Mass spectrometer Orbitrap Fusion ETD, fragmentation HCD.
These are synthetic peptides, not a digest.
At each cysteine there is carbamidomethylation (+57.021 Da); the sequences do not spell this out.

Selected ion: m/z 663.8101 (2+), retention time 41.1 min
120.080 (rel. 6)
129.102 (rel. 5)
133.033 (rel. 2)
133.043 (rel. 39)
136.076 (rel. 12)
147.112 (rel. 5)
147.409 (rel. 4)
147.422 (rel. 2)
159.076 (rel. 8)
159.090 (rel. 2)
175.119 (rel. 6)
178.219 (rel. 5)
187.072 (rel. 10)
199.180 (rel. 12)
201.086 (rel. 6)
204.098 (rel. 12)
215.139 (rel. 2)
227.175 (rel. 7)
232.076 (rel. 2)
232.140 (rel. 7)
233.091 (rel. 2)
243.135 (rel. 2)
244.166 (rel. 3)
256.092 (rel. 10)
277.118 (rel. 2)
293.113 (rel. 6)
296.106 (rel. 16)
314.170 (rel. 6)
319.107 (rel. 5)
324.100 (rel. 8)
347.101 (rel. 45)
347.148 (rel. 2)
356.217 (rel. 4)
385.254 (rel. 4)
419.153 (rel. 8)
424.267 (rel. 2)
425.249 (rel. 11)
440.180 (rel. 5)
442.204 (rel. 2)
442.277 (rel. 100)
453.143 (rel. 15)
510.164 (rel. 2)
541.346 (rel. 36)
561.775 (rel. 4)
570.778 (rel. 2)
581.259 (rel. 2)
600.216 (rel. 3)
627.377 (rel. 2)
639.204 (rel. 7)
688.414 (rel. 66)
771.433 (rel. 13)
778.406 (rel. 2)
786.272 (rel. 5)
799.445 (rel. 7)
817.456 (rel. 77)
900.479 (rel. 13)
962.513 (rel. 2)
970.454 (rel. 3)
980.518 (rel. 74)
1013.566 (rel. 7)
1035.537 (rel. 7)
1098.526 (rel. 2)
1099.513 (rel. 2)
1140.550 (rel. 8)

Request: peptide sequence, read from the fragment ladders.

The neutral mass calculated from the precursor m/z 663.8101 and charge 2+ is 1325.606 Da.

The y-ion series, read from the C-terminus, with a start of 19.018 (water plus a proton):
y1 175.119: +156.101 = R
y2 232.140: +57.021 = G
y4 442.277: +210.137 = tentatively L/I + P, order unknown
y5 541.346: +99.069 = V
y6 688.414: +147.068 = F
y7 817.456: +129.042 = E
y8 980.518: +163.062 = Y
y9 1140.550: +160.032 = C(+57.02)
The last y ion falls 186.06 short of MH+, which corresponds to tentatively W, or A + D, or E + G, order unknown

b series, read from the N-terminus, starting from a proton (1.007):
b ion 187.072: +186.065 = tentatively W, or A + D, or E + G, order unknown
b ion 347.101: +160.029 = C(+57.02)
b ion 510.164: +163.063 = Y
b ion 639.204: +129.040 = E
b ion 786.272: +147.068 = F

Partial sequence: <gap 186.065>CYEFV<gap 210.137>GR.

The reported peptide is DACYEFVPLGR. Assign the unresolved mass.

186.065 Da is DA, whose residues add up to 186.064.
210.137 Da is PL, whose residues add up to 210.137.
Peptide mass: 1325.607 Da (calculated).

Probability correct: 0.99
Assigned peaks: y1 = 175.12, y2 = 232.14, y4 = 442.28, y5 = 541.35, y6 = 688.41, y7 = 817.46, y8 = 980.52, y9 = 1140.55, y9++ = 570.78, b2 = 187.07, b3 = 347.10, b4 = 510.16, b5 = 639.20, b6 = 786.27, y4-H2O = 424.27, y4-NH3 = 425.25, y7-H2O = 799.45, y8-H2O = 962.51, y9-H2O++ = 561.78, a2 = 159.08, a3 = 319.11, AC internal = 232.08, EF internal = 277.12, YE internal = 293.11, CY-CO internal = 296.11, CY internal = 324.10, YEF internal = 440.18, CYE internal = 453.14, CYEF internal = 600.22, immonium F = 120.08, immonium C(cam) = 133.04, immonium Y = 136.08